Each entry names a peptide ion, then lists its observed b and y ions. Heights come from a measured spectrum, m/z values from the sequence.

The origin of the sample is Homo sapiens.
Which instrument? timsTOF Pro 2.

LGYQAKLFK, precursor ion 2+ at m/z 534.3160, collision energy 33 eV
[294.181,409] "y2"
[407.265,453] "y3"
[462.235,220] "b4"
[606.397,694] "y5"
[661.367,731] "b6"
[734.456,288] "y6"
[774.451,251] "b7"
[897.519,165] "y7"
[921.519,999] "b8"

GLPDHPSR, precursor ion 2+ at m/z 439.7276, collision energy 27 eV
[359.204,923] "y3"
[496.263,745] "y4"
[520.251,830] "b5"
[611.290,745] "y5"
[708.342,999] "y6"

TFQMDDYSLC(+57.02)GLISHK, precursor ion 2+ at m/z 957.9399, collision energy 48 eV
[249.123,350] "b2"
[284.172,300] "y2"
[371.204,463] "y3"
[377.182,999] "b3"
[484.288,886] "y4"
[508.222,197] "b4"
[597.372,305] "y5"
[623.249,182] "b5"
[654.393,714] "y6"
[738.276,458] "b6"
[814.424,325] "y7"
[901.340,480] "b7"
[927.508,253] "y8"
[988.372,150] "b8"
[1014.540,389] "y9"
[1101.456,199] "b9"
[1177.603,261] "y10"
[1292.630,204] "y11"
[1407.657,138] "y12"
[1431.592,197] "b12"
[1538.698,71] "y13"
[1666.756,49] "y14"

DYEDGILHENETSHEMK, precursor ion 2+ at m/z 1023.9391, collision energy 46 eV
[580.189,666] "b5"
[693.273,897] "b6"
[806.357,819] "b7"
[943.416,807] "b8"
[1104.463,999] "y9"
[1354.606,602] "y11"

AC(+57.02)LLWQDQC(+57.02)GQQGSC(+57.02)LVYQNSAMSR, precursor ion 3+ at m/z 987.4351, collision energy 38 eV
[393.191,588] "y3"
[458.243,385] "b4"
[464.229,300] "y4"
[551.261,495] "y5"
[644.323,340] "b5"
[664.808,628] "y11^2"
[665.304,398] "y6"
[772.381,424] "b6"
[793.362,521] "y7"
[956.425,181] "y8"
[973.419,999] "y17^2"
[1055.494,460] "y9"
[1094.962,707] "y19^2"
[1232.519,292] "b10"
[1252.031,230] "y21^2"
[1360.577,385] "b11"
[1415.641,402] "y12"
[1488.636,424] "b12"

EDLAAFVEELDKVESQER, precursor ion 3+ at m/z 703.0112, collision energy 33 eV
[245.077,452] "b2"
[304.162,999] "y2"
[358.161,480] "b3"
[429.198,338] "b4"
[495.746,557] "y8^2"
[500.235,404] "b5"
[519.252,271] "y4"
[616.810,557] "y10^2"
[647.304,552] "b6"
[648.295,300] "y5"
[681.331,352] "y11^2"
[730.865,361] "y12^2"
[746.372,347] "b7"
[747.363,300] "y6"
[804.399,890] "y13^2"
[839.918,490] "y14^2"
[875.415,409] "b8"
[875.436,566] "y15^2"
[875.458,209] "y7"
[931.978,609] "y16^2"
[989.492,561] "y17^2"
[990.485,576] "y8"
[1103.569,590] "y9"
[1232.612,552] "y10"

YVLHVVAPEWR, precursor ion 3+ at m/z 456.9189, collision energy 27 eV
[361.198,852] "y2"
[490.241,490] "y3"
[497.267,607] "y8^2"
[513.282,372] "b4"
[587.294,999] "y4"
[612.350,318] "b5"
[658.331,671] "y5"
[711.419,103] "b6"
[757.399,627] "y6"
[856.468,397] "y7"
[993.526,230] "y8"
[1106.611,446] "y9"

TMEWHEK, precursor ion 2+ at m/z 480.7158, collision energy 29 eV
[276.155,999] "y2"
[362.138,651] "b3"
[413.214,867] "y3"
[599.294,643] "y4"
[685.276,619] "b5"
[728.336,697] "y5"
[859.377,666] "y6"

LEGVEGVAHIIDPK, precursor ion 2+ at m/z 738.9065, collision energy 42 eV
[243.134,127] "b2"
[244.166,530] "y2"
[300.155,337] "b3"
[359.193,822] "y3"
[399.224,378] "b4"
[472.277,460] "y4"
[528.266,386] "b5"
[585.288,243] "b6"
[585.361,999] "y5"
[684.356,234] "b7"
[722.420,703] "y6"
[755.393,321] "b8"
[793.457,826] "y7"
[892.452,498] "b9"
[892.525,547] "y8"
[949.547,674] "y9"
[1005.536,300] "b10"
[1078.589,995] "y10"
[1118.620,493] "b11"
[1177.658,329] "y11"
[1233.647,448] "b12"
[1234.679,382] "y12"
[1363.722,210] "y13"

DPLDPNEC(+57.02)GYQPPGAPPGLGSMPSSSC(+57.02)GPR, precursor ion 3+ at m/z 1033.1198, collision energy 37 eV
[576.256,520] "y5"
[743.842,562] "y15^2"
[779.361,999] "y16^2"
[781.336,742] "b7"
[847.373,264] "y8"
[904.925,548] "y19^2"
[1122.467,347] "y11"
[1161.452,493] "b10"
[1289.510,354] "b11"
[1389.625,638] "y14"
[1611.674,486] "b15"